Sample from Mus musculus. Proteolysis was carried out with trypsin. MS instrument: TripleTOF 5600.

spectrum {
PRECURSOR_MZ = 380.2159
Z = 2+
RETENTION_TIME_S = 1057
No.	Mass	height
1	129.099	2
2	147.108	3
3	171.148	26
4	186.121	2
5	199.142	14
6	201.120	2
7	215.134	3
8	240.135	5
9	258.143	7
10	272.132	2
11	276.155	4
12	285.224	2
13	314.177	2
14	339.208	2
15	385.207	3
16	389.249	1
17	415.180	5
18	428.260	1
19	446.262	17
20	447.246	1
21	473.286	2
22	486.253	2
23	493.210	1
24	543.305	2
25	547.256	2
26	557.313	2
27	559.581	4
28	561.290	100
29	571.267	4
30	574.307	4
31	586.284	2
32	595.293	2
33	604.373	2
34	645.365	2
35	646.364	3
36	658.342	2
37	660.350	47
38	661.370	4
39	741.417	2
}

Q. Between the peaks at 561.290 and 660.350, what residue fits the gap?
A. The residue mass of valine (V) is 99.068, which matches the gap of 99.060.

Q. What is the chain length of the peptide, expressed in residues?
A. It has 7 residues.

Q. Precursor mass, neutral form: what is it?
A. With 1.00728 as the proton mass, (m/z − 1.00728) × 2 = 758.417 Da.

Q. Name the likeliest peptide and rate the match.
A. VVDGLEK
ID confidence: 0.99
Lower-ranked matches: n/a

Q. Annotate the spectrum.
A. 171.148 a2, 199.142 b2, 258.143 y2-H2O, 276.155 y2, 314.177 b3, 385.207 VDGL internal, 415.180 DGLE internal, 446.262 y4, 561.290 y5, 660.350 y6

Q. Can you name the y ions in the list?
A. y2, y4, y5 and y6.